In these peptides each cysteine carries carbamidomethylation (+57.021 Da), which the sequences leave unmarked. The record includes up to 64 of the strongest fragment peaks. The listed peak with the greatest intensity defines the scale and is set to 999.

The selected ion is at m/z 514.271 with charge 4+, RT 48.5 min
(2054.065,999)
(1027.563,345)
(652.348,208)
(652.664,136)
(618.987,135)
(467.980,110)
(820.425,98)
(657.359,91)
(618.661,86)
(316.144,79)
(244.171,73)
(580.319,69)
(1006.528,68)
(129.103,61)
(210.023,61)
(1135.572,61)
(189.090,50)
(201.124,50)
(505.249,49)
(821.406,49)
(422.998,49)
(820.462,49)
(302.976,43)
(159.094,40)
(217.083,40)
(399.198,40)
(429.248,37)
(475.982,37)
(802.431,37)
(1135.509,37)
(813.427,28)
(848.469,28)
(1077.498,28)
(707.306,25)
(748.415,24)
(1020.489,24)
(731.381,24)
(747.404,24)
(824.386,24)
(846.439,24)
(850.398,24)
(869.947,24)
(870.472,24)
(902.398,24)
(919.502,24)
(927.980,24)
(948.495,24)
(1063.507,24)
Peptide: VTDVFTKKEWYDLNAPK
Est. probability: 90%
Lower-ranked matches: none
Modified residues: none
Formula: C96H144N22O28
Calculated mass: 2053.0520 Da
Share of listed intensity explained: 54%
Measured neutral mass: 2053.055 Da
Peak assignments:
(2054.065,999) (prec)
(1027.563,345) (none)
(652.348,208) (y16^3+)
(652.664,136) (none)
(618.987,135) (none)
(467.980,110) (none)
(820.425,98) (y7)
(657.359,91) (y6)
(618.661,86) (y15^3+)
(316.144,79) (b3)
(244.171,73) (y2)
(580.319,69) (y14^3+)
(1006.528,68) (none)
(129.103,61) (y1-H2O)
(210.023,61) (none)
(1135.572,61) (y9)
(189.090,50) (none)
(201.124,50) (b2)
(505.249,49) (none)
(821.406,49) (none)
(422.998,49) (none)
(820.462,49) (none)
(302.976,43) (none)
(159.094,40) (immonium W)
(217.083,40) (none)
(399.198,40) (none)
(429.248,37) (y4)
(475.982,37) (none)
(802.431,37) (none)
(1135.509,37) (none)
(813.427,28) (b13^2+)
(848.469,28) (none)
(1077.498,28) (none)
(707.306,25) (none)
(748.415,24) (none)
(1020.489,24) (none)
(731.381,24) (none)
(747.404,24) (none)
(824.386,24) (none)
(846.439,24) (none)
(850.398,24) (none)
(869.947,24) (y14^2+)
(870.472,24) (none)
(902.398,24) (none)
(919.502,24) (none)
(927.980,24) (none)
(948.495,24) (none)
(1063.507,24) (none)

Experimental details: Protease used: trypsin.